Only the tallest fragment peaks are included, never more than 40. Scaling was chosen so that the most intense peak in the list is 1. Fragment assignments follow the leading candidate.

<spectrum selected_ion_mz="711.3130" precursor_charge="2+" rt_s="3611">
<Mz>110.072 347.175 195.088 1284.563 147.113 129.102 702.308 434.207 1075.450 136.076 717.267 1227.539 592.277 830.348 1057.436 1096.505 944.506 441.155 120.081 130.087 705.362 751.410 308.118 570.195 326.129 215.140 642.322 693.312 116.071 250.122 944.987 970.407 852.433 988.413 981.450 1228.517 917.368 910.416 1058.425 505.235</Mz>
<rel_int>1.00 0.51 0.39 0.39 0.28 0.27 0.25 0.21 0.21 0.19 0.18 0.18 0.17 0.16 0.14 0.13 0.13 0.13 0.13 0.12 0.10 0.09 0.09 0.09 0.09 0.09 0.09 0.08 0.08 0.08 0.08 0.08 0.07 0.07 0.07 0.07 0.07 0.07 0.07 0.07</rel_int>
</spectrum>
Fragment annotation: {"110.072": "Imm-H", "120.081": "Imm-F", "129.102": "y1-H2O+", "130.087": "y1-NH3+", "147.113": "y1+", "195.088": "b2+", "250.122": "y2+", "308.118": "b3-H2O+", "326.129": "b3+", "347.175": "y3+", "434.207": "y4+", "441.155": "b4+", "570.195": "b5+", "592.277": "y6+", "702.308": "precursor-H2O++", "705.362": "y7+", "717.267": "b6+", "830.348": "b7+", "852.433": "y8+", "970.407": "b9-H2O+", "988.413": "b9+", "1057.436": "b10-H2O+", "1075.450": "b10+", "1096.505": "y10+", "1227.539": "y11+", "1284.563": "y12+"}
Call: HGMDEFISASPCK
Certainty: 99%
Modifications: none; Chemical formula: C60H92N16O20S2; Monoisotopic mass: 1420.6115 Da; Error: -0.1 ppm; Matched intensity: 82%; Backbone bonds with an ion: 11 of 12; Protein: Calcium-dependent secretion activator 2 (Cadps2, Q8BYR5); Protein positions: 629-641; Taxon: Mus musculus; Order not shown by the fragments: S8-A9

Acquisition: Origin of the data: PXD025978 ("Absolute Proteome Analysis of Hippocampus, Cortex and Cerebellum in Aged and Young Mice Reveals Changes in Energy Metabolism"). This one is from Mus musculus. Enzyme used for proteolysis: trypsin. Instrument: Q Exactive HF; fragmentation: HCD.